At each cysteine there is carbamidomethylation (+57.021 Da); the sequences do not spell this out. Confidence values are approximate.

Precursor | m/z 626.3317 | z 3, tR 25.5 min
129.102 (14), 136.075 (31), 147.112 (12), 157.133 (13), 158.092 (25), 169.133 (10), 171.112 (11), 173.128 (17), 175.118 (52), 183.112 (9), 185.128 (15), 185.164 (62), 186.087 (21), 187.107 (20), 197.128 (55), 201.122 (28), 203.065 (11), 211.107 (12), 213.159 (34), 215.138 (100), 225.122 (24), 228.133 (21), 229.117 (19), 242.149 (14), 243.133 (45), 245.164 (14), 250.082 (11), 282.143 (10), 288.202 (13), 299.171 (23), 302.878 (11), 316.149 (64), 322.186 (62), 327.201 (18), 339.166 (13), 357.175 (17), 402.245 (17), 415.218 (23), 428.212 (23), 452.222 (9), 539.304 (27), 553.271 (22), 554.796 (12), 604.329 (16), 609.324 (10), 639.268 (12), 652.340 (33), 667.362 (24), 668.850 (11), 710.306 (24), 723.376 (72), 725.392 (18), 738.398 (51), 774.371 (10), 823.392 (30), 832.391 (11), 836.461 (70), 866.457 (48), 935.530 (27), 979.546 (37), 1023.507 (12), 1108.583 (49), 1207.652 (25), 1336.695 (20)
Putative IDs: {"(ac)-TVNALEVELQAQHNLR": "80%"}
Precursor neutral mass: 1875.973 Da
Fragment assignments:
| m/z | ion |
|---|---|
| 157.13 | AL-CO internal |
| 158.09 | y1-NH3 |
| 175.12 | y1 |
| 185.13 | AL internal |
| 186.09 | NA internal |
| 201.12 | EV-CO internal |
| 211.11 | EV-H2O internal |
| 215.14 | a2 |
| 225.12 | b2-H2O |
| 228.13 | NL internal |
| 229.12 | EV internal |
| 242.15 | LQ internal |
| 243.13 | b2 |
| 288.20 | y2 |
| 299.17 | NAL internal |
| 339.17 | b3-H2O |
| 357.18 | b3 |
| 402.25 | y3 |
| 428.21 | b4 |
| 539.30 | y4 |
| 554.80 | y9^2 |
| 604.33 | y10^2 |
| 667.36 | y5 |
| 668.85 | y11^2 |
| 725.39 | y12^2 |
| 738.40 | y6 |
| 866.46 | y7 |
| 979.55 | y8 |
| 1108.58 | y9 |
| 1207.65 | y10 |
| 1336.70 | y11 |

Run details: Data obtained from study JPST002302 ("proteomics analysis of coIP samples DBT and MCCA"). The sample analysed here came from Mus musculus. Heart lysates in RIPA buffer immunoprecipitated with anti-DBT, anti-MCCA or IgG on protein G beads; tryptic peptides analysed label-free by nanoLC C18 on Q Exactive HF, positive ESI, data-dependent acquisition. Experimental condition: genotype: wild type; treatment: anti-MCCA antibody pull-down. For digestion, trypsin was used. The experiment used HCD for fragmentation.